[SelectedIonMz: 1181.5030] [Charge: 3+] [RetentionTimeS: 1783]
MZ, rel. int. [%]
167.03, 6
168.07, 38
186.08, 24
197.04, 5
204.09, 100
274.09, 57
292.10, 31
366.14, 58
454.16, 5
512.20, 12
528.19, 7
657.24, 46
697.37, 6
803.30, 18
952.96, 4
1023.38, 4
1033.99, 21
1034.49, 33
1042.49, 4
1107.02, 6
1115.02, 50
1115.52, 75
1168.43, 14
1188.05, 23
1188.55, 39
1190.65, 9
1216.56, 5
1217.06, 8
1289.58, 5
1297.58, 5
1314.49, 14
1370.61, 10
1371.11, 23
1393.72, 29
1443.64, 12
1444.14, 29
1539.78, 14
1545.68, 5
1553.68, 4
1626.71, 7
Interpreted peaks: no assignments
Candidate peptides: unassigned
Observed mass: 3541.487 Da

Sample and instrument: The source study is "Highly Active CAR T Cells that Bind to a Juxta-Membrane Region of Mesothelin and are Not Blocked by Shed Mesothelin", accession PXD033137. organism=Homo sapiens. Recorded for this sample: extract: anti-MSLN affinity-purified shed MSLN, trypsin digest; fraction: pooled fractions. Proteins were proteolysed with trypsin. What were the spectra measured on? Orbitrap Fusion.